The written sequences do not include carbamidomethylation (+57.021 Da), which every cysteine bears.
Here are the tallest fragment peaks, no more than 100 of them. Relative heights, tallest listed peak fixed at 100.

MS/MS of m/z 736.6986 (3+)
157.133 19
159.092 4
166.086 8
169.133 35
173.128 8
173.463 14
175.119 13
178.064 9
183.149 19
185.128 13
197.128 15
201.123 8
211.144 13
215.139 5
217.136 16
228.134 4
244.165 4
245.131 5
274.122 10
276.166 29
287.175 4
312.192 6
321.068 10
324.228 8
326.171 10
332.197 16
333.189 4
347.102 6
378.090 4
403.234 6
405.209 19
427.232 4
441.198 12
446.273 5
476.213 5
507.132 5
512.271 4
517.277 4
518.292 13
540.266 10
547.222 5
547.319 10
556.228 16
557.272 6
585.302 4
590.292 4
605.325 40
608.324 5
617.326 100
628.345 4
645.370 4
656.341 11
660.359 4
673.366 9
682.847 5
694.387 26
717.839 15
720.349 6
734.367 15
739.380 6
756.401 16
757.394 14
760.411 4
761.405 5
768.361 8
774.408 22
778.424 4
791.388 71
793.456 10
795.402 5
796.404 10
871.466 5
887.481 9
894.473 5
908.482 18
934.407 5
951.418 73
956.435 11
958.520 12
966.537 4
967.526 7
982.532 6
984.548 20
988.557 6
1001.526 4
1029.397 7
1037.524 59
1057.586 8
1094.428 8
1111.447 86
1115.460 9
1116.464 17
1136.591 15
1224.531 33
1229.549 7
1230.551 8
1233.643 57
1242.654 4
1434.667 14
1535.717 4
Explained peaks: 175.119 y1, 276.166 y2, 405.209 y3, 518.292 y4, 605.325 y5, 734.367 y6, 791.388 y7, 951.418 y8, 476.213 y8++, 1111.447 y9, 556.228 y9++, 1224.531 y10, 1434.667 y12, 717.839 y12++, 1535.717 y13, 768.361 y13++, 185.128 b2, 332.197 b3, 403.234 b4, 517.277 b5, 673.366 b7, 774.408 b8, 871.466 b9, 984.548 b10, 1094.428 y9-NH3, 547.222 y9-H2O++, 557.272 b6-NH3, 656.341 b7-NH3, 756.401 b8-H2O, 757.394 b8-NH3, 966.537 b10-H2O, 967.526 b10-NH3, 157.133 a2, 645.370 a7, 173.128 int(VT-CO), 183.149 int(PI-CO), 201.123 int(VT), 211.144 int(PI), 274.122 int(IC), 312.192 int(TPI), 321.068 int(CC), 324.228 int(PII), 347.102 int(CGE), 378.090 int(CCG), 507.132 int(CCGE)
Proposed sequence: ALFANGVTPIICCGESLETR [0.99]
PTMs: only the fixed ones | Calculated mass: 2207.0715 Da | Mass error: +1.1 ppm | Matched intensity: 53% | Backbone bonds with an ion: 17 of 19 | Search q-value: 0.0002 | Measured neutral mass: 2207.074 Da

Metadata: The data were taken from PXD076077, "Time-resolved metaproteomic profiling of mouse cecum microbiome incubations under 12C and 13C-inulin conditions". Digested with trypsin. Instrument: Orbitrap Fusion, HCD.